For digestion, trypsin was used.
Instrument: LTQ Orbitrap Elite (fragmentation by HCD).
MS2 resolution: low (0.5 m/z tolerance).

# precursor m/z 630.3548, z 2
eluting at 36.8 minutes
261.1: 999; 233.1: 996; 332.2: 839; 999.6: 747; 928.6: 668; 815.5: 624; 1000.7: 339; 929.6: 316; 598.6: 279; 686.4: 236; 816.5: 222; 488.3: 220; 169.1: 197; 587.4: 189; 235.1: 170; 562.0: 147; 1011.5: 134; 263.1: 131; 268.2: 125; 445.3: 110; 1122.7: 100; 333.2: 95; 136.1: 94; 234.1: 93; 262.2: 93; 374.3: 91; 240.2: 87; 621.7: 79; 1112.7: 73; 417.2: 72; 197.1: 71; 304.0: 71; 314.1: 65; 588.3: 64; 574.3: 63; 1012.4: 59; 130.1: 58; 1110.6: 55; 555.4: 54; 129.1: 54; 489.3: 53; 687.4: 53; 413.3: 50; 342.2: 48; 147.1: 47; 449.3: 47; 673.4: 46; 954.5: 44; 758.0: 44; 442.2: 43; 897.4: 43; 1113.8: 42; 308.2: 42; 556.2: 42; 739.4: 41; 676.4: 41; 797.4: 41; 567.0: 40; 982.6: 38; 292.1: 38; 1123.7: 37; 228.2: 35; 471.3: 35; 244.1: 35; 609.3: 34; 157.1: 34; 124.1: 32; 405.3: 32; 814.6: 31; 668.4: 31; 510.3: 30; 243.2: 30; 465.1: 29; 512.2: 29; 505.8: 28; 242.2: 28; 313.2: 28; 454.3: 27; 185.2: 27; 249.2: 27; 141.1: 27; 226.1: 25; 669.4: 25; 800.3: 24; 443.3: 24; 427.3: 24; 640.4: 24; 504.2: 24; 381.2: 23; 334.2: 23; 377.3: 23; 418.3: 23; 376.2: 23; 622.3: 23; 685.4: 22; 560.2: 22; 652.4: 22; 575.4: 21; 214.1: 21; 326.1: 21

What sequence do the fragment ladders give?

The precursor at m/z 630.3548 with charge 2+ has a neutral mass of 1258.695 Da.

Starting from water plus a proton (19.018), the y series reads from the C-terminus:
y1 147.1: +128.1 = K/Q
y3 374.3: +227.2 = possibly A + R, or K/Q + V, or L/I + N
y4 488.3: +114.0 = N
y5 587.4: +99.1 = V
y6 686.4: +99.0 = V
y7 815.5: +129.1 = E
y8 928.6: +113.1 = L/I
y9 999.6: +71.0 = A
y10 1112.7: +113.1 = L/I
Gap between the last y ion and the whole peptide (MH+): 147.0 = a gap consistent with F, or M(+15.99)

b ions: N-terminus first, starting mass one proton (1.007):
b? 332.2: +331.2 = a stretch of undetermined residues
b? 445.3: +113.1 = L/I
b? 574.3: +129.0 = E
b? 673.4: +99.1 = V

Together the steps give <147.0>LALEVVN<227.2>(K/Q), with each open stretch written as its mass. Any L could be I.

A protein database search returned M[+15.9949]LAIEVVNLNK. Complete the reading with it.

Gap 147.0 -> M[+15.9949] (147.035)
Gap 227.2 -> LN (227.127)
Whole peptide: calculated 1258.696 Da, measured 1258.695.

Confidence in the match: 99%
Fragment annotation: 129.1 is y1-H2O, 130.1 is y1-NH3, 147.1 is y1, 233.1 is a2, 261.1 is y2 or b2, 314.1 is b3-H2O, 332.2 is b3, 374.3 is y3, 417.2 is a4, 427.3 is b4-H2O, 445.3 is b4, 471.3 is y4-NH3, 488.3 is y4, 489.3 is y4 13C, 574.3 is b5, 575.4 is b5 13C, 587.4 is y5, 588.3 is y5 13C, 673.4 is b6, 686.4 is y6, 687.4 is y6 13C, 797.4 is y7-H2O, 815.5 is y7, 816.5 is y7 13C, 928.6 is y8, 929.6 is y8 13C, 999.6 is y9, 1000.7 is y9 13C, 1112.7 is y10, 1113.8 is y10 13C